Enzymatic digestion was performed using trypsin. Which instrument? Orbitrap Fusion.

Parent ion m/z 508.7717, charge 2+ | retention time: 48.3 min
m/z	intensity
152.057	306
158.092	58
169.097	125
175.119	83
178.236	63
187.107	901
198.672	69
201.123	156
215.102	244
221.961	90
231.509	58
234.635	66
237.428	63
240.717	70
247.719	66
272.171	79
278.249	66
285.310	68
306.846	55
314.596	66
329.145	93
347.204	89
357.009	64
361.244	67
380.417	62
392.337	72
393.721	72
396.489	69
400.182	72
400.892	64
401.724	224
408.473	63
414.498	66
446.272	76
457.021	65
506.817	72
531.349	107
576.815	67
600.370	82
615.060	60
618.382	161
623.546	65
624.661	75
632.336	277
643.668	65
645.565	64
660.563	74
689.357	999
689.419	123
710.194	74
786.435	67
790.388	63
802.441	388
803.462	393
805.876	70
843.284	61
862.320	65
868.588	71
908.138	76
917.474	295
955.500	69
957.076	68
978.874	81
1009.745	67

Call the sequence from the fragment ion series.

Precursor: m/z 508.7717; charge: 2+; neutral mass: 1015.529 Da.

The y ladder begins at 19.018 (water plus a proton) and is read from the C-terminus:
y1 175.119: +156.101 = R
y3 347.204: +172.085 = possibly A + T
y4 446.272: +99.068 = V
y ion 632.336: +186.064 = possibly W, or A + D, or E + G
y ion 689.357: +57.021 = G
y ion 802.441: +113.084 = L/I
y ion 917.474: +115.033 = D
Step from the final y ion to the whole peptide (MH+): 99.06 = V

Sequence with mass gaps: VDLG(186.064 Da)V(172.085 Da)R. Each L may be isoleucine.

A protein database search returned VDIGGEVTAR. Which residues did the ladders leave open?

186.064 Da is GE, whose residues add up to 186.064.
172.085 Da is TA, whose residues add up to 172.085.
The whole peptide comes to 1015.530 Da, against 1015.529 measured.

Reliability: firm
Ion assignments: 158.092 (y(1)-NH3), 175.119 (y(1)), 187.107 (a(2)), 201.123 (internal-VT), 215.102 (b(2)), 347.204 (y(3)), 401.724 (y(8)++), 446.272 (y(4)), 632.336 (y(6)), 689.357 (y(7)), 802.441 (y(8)), 917.474 (y(9))